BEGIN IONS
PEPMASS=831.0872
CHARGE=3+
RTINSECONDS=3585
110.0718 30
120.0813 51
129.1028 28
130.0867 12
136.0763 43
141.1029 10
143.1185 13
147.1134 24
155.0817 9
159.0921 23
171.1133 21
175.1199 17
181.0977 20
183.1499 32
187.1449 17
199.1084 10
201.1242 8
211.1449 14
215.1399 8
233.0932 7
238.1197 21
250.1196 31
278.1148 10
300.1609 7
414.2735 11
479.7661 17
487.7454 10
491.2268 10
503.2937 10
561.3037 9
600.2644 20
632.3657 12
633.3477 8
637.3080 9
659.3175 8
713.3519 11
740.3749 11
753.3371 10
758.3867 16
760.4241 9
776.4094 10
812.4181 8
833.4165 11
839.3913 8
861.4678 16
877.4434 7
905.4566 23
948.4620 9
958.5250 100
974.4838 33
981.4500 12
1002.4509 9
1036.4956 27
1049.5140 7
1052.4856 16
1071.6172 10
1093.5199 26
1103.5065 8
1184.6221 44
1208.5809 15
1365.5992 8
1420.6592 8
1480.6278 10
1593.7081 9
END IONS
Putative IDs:
1. FSLSHSVFMGPTELPTQSADIVK | confident
Modified residues: none
Precursor error: -2.7 ppm
Bonds covered: 11 of 22
Neutral mass: 2490.240 Da
Annotated peaks: 110.07 (imm(H)), 120.08 (imm(F)), 129.10 (y1-H2O), 130.09 (y1-NH3), 147.11 (y1), 479.77 (y9^2), 600.26 (int. PTQSAD), 632.37 (y6), 637.31 (b12-H2O^2), 659.32 (b6), 740.37 (b7-H2O), 758.39 (b7), 760.42 (y7), 861.47 (y8), 905.46 (b8), 958.53 (y9), 1036.50 (b9), 1071.62 (y10), 1093.52 (b10), 1420.66 (b13)

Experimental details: Digestion of the proteins employed trypsin. Dissociation method: HCD.